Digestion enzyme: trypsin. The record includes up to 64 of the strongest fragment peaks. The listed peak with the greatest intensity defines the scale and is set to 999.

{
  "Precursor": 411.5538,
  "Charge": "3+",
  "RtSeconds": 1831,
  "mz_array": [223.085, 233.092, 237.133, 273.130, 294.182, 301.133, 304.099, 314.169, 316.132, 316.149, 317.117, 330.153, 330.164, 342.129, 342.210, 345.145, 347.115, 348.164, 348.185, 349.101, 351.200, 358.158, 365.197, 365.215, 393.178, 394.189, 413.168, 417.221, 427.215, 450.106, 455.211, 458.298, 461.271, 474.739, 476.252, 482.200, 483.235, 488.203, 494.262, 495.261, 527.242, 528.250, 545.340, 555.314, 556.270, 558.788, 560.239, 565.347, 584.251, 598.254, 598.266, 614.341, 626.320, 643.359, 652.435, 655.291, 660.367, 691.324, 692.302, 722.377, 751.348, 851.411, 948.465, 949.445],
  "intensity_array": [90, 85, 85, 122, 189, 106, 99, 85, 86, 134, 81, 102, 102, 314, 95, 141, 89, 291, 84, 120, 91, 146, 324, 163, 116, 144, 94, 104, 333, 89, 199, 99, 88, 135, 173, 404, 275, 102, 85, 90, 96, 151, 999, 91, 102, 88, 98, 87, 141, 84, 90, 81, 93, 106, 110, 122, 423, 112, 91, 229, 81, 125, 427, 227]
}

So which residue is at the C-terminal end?
K = lysine.

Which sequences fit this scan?
VGKPEDIEAFK (very strong, 99%)

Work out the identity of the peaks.
m/z 948.465: y8
m/z 722.377: y6
m/z 294.182: y2
m/z 476.252: y4-H2O
m/z 365.215: y3
m/z 474.739: y8 2+
m/z 851.411: y7
m/z 626.320: b6
m/z 558.788: y10-NH3 2+
m/z 494.262: y4
m/z 348.185: y3-NH3

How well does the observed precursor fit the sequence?
Against the calculated m/z of 411.5556, the error is -4.3 ppm.